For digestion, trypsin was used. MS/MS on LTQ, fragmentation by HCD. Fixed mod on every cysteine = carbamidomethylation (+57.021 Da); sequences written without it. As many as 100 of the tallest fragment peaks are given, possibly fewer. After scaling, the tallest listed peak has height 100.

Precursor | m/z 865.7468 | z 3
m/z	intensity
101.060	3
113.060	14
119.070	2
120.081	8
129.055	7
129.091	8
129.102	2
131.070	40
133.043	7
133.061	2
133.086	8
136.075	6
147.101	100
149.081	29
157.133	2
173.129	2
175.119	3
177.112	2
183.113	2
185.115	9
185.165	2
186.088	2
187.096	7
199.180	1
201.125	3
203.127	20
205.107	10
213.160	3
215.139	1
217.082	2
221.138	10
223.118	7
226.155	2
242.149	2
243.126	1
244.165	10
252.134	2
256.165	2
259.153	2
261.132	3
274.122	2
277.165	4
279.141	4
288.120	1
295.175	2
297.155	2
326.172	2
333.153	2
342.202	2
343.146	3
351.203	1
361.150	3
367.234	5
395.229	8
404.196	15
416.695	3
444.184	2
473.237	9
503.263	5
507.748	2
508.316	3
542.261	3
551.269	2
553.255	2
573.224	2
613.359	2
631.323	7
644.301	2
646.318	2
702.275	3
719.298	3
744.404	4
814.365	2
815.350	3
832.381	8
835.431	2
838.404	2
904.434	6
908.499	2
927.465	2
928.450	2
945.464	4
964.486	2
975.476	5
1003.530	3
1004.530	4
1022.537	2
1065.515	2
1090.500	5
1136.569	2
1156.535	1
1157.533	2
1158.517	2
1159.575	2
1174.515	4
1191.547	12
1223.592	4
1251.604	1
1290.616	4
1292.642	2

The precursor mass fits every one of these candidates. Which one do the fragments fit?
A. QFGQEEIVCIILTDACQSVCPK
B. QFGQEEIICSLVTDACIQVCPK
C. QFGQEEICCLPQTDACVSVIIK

The answer is QFGQEEIICSLVTDACIQVCPK, option B. The b and y ions that match come to 7 for A, 15 for B and 4 for C.

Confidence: 0.99
Peak identities: [(120.081, "F immonium"), (129.102, "y1-H2O"), (133.043, "C(cam) immonium"), (226.155, "y2-H2O"), (244.165, "y2"), (252.134, "y4 2+"), (288.120, "internal TDA"), (333.153, "b3"), (343.146, "internal ICS-H2O"), (361.150, "internal ICS"), (404.196, "y3"), (444.184, "b4-NH3"), (503.263, "y4"), (573.224, "b5-NH3"), (631.323, "y5"), (702.275, "b6-NH3"), (719.298, "b6"), (744.404, "y6"), (814.365, "b7-H2O"), (815.350, "b7-NH3"), (832.381, "b7"), (904.434, "y7"), (945.464, "b8"), (975.476, "y8"), (1090.500, "y9"), (1174.515, "b10-H2O"), (1191.547, "y10"), (1290.616, "y11")]